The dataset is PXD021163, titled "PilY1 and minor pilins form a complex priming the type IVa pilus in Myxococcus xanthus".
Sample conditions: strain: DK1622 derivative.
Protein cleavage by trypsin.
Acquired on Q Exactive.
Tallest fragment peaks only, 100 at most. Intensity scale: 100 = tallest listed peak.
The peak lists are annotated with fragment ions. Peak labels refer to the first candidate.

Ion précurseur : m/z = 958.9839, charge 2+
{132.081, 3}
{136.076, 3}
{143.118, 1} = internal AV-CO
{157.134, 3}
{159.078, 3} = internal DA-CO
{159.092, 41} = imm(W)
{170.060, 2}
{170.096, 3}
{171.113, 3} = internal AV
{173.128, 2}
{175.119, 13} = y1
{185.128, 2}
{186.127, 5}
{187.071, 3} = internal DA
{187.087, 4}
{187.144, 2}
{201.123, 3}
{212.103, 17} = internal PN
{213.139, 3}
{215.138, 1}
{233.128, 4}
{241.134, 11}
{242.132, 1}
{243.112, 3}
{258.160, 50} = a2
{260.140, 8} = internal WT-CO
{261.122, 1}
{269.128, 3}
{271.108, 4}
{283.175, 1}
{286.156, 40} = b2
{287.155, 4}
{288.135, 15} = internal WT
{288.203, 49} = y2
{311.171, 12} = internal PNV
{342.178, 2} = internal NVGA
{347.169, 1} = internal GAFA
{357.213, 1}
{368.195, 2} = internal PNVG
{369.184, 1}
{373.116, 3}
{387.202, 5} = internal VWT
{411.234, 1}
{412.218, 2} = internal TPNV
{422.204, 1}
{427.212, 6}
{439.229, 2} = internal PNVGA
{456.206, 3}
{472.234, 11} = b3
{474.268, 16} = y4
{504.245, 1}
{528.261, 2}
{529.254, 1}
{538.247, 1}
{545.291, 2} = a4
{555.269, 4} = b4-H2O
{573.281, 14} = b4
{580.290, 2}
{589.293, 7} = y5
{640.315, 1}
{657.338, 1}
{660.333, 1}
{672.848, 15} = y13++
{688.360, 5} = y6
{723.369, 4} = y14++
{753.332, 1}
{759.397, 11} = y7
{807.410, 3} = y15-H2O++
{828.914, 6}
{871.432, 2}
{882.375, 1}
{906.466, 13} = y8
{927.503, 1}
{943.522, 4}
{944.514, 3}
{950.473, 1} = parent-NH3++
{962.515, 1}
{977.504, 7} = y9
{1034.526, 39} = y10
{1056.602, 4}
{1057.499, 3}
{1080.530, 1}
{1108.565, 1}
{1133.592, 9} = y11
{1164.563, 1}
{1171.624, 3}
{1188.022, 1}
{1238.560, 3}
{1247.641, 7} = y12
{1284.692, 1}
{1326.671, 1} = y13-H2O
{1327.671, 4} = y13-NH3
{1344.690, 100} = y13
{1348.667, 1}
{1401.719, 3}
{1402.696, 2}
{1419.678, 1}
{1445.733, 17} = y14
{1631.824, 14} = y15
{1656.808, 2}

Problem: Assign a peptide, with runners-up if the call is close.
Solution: {"WVWTPNVGAFAVDADLR": "firm, 99%"}

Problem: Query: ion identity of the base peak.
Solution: Peak at m/z 1344.690, assigned y13: the last 13 residues (PNVGAFAVDADLR), charge 1+.

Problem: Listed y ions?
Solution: y1, y2, y4, y5, y6, y7, y8, y9, y10, y11, y12, y13, y14 and y15.

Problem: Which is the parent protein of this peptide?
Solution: Uncharacterized protein (MXAN_4641, Q1D3G6), residues 212 to 228.